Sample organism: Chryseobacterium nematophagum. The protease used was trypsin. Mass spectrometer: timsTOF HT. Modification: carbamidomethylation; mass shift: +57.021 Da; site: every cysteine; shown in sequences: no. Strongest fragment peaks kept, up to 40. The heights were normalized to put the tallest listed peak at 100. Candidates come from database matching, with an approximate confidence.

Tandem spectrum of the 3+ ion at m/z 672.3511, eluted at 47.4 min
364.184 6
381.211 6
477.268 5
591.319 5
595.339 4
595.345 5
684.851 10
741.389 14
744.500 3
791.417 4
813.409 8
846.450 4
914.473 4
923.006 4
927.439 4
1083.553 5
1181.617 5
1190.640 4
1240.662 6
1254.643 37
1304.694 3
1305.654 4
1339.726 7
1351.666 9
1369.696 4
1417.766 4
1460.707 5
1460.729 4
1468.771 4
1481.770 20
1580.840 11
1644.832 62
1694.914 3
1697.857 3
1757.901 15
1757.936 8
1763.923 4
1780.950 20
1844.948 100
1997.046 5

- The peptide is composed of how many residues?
  18 residues.

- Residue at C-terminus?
  Lysine [K].

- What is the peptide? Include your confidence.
  #1 AVSIYLNPTKDAM(ox)TIFSK, 0.99

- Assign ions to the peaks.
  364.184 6 y3-NH3+
381.211 6 y3+
477.268 5 y4-NH3+
591.319 5 none
595.339 4 none
595.345 5 y5+
684.851 10 y12++
741.389 14 y13++
744.500 3 none
791.417 4 none
813.409 8 none
846.450 4 none
914.473 4 y16-NH3++
923.006 4 none
927.439 4 none
1083.553 5 none
1181.617 5 none
1190.640 4 y11-CH4SO+
1240.662 6 none
1254.643 37 y11+
1304.694 3 y12-CH4SO+
1305.654 4 none
1339.726 7 none
1351.666 9 y12-NH3+
1369.696 4 none
1417.766 4 y13-CH4SO+
1460.707 5 none
1460.729 4 none
1468.771 4 none
1481.770 20 y13+
1580.840 11 y14-CH4SO+
1644.832 62 y14+
1694.914 3 none
1697.857 3 none
1757.901 15 y15+
1757.936 8 none
1763.923 4 none
1780.950 20 y16-CH4SO+
1844.948 100 y16+
1997.046 5 none

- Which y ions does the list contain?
  y3, y5, y11, y12, y13, y14, y15 and y16.

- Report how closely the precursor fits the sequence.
  The deviation from the calculated m/z of 672.3554 is -6.5 ppm.